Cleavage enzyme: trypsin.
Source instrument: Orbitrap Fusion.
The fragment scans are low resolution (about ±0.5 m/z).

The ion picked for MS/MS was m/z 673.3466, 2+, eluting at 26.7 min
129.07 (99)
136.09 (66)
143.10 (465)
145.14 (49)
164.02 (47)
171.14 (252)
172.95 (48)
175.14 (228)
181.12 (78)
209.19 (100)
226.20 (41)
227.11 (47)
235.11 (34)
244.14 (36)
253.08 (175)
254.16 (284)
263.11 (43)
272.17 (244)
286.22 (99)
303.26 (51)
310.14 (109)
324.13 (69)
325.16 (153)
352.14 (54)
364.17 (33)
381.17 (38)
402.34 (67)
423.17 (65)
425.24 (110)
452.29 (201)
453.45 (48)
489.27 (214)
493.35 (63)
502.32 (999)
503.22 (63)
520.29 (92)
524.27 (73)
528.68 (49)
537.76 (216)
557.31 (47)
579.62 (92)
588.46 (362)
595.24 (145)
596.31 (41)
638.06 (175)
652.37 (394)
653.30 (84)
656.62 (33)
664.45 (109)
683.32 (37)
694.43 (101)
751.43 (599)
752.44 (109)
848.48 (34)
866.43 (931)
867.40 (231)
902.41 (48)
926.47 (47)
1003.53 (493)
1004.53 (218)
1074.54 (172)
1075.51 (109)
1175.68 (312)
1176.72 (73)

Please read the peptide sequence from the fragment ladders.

At charge 2+, a precursor m/z of 673.3466 gives a neutral mass of 1344.679 Da.

y series, read from the C-terminus, beginning at water plus a proton (19.018):
y1 175.14: +156.12 = R
y2 303.26: +128.12 = K/Q
y3 402.34: +99.08 = V
y4 489.27: +86.93 = S
y5 652.37: +163.10 = Y
y6 751.43: +99.06 = V
y7 866.43: +115.00 = D
y8 1003.53: +137.10 = H
y9 1074.54: +71.01 = A
y10 1175.68: +101.14 = T
Step from the final y ion to the whole peptide (MH+): 170.01 = a gap that may be A + V, or G + L/I (this step gives no order)

Series: b; read from: N-terminus; start: a proton (1.007):
b2 171.14: +170.13 = a gap that may be A + V, or G + L/I (this step gives no order)
b3 272.17: +101.03 = T
b? 595.24: +323.07 = a gap that may be C(+57.02) + Y, or H + W (this step gives no order)
b? 694.43: +99.19 = V

Combined: <170.13>TAHDVYSV(K/Q)R. These steps give only the mass of each gap.

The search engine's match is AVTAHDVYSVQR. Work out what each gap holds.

170.13 = AV (calculated 170.106)
The peptide's calculated mass is 1344.679 Da.

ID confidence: 0.99
Marked peaks: y8^2+ 502.32; y7 866.43; y6 751.43; y8 1003.53; a2 143.10; y5 652.37; y10^2+ 588.46; y10 1175.68; b3-H2O 254.16; b2 171.14; b3 272.17; y7 M+1 867.40; y1 175.14; y8 M+1 1004.53; y9^2+ 537.76; y4 489.27; a5 452.29; y11^2+ 638.06; y9 1074.54; b4-H2O 325.16; b6 595.24; y6 M+1 752.44; y9 M+1 1075.51; p-H2O^2+ 664.45; b7 694.43; y2-NH3 286.22; y5 M+1 653.30; y10 M+1 1176.72; y3 402.34; imm(Y) 136.09; y8-H2O^2+ 493.35; y2 303.26; b9-H2O 926.47; b6 M+1 596.31; a3 244.14; y7-H2O 848.48